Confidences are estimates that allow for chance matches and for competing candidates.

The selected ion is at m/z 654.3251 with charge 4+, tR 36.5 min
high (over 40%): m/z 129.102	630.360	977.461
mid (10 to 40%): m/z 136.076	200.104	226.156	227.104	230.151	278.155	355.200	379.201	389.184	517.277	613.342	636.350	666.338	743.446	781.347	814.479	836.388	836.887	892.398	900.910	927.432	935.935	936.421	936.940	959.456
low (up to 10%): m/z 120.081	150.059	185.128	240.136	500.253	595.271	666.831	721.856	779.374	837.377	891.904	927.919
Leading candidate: KPYQLIAQDN[Ammonia-loss]EPEKPVADSETKM
Chance of being right: 0.65
Alternative assignments: KPYQLIAQ[Ammonia-loss]DNEPEKPVADSETKM 0.10
Positional isomers that this scan does not fully resolve.
Measured neutral mass: 2613.271 Da
Marked peaks (best match): 150.06 is y1 | 278.16 is y2 | 379.20 is y3 | 595.27 is y5 | 781.35 is y7 | 977.46 is y9 | 666.34 is y12(2+) | 836.89 is y15(2+) | 900.91 is y16(2+) | 936.42 is y17(2+) | 226.16 is b2 | 517.28 is b4 | 630.36 is b5 | 743.45 is b6 | 814.48 is b7 | 959.46 is y9-18 | 721.86 is y13-18(2+) | 891.90 is y16-18(2+) | 892.40 is y16-17(2+) | 927.43 is y17-18(2+) | 927.92 is y17-17(2+) | 500.25 is b4-17 | 613.34 is b5-17 | 185.13 is int. IA | 200.10 is int. AQ | 227.10 is int. EP | 230.15 is int. TK | 355.20 is int. PEK | 389.18 is int. PYQ | 136.08 is Imm-Y

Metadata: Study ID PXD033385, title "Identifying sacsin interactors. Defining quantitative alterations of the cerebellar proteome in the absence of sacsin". Species in the dataset: Homo sapiens and Mus musculus. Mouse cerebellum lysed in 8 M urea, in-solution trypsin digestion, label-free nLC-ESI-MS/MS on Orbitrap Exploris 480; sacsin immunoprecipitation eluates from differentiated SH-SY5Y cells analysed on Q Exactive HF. Sample details: strain: C57BL/6; material: cerebellum; genotype: Sacs knockout; extract: whole tissue lysate (8 M urea); method: Orbitrap Exploris 480. Proteins were cut into peptides with trypsin. Fragmentation type: HCD.